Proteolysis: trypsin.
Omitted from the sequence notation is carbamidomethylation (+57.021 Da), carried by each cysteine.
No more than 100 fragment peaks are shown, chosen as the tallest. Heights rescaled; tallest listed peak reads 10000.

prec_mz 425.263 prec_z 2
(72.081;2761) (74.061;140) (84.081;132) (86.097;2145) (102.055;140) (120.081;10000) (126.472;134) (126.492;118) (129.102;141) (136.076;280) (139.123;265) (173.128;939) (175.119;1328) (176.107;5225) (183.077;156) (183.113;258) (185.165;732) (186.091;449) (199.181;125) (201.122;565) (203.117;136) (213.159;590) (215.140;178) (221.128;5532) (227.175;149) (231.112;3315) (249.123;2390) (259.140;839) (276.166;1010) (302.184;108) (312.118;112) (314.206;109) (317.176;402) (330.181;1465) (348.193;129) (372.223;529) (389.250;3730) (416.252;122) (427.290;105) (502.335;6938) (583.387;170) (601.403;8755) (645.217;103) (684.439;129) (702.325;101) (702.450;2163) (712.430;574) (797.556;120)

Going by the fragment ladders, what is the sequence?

The precursor at m/z 425.263 with charge 2+ has a neutral mass of 848.511 Da.

y ions, from the C-terminus, starting at water plus a proton (19.018):
y1 175.119: +156.101 = R
y2 276.166: +101.047 = T
y3 389.250: +113.084 = L/I
y4 502.335: +113.085 = L/I
y5 601.403: +99.068 = V
y6 702.450: +101.047 = T
Last y ion to MH+: 147.07 = F

b series (read from the N-terminus; start 1.007, a proton):
b2 249.123: +248.116 = a gap consistent with F + T
b3 348.193: +99.070 = V

The matched peptide reads FTVLLTR and has a calculated mass of 848.512 Da. The ladders do not distinguish L from I.

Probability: 0.99
What each peak is: 72.081: immonium V; 74.061: immonium T; 86.097: immonium L/I; 120.081: immonium F; 173.128: internal TV-CO; 175.119: y1; 183.113: internal TV-H2O; 185.165: internal VL-CO; 199.181: internal LL-CO; 201.122: internal TV; 213.159: internal VL; 215.140: internal LT; 221.128: a2; 227.175: internal LL; 231.112: b2-H2O; 249.123: b2; 259.140: y2-NH3; 276.166: y2; 314.206: internal TVL; 330.181: b3-H2O; 348.193: b3; 372.223: y3-NH3; 389.250: y3; 427.290: internal TVLL; 502.335: y4; 583.387: y5-H2O; 601.403: y5; 684.439: y6-H2O; 702.450: y6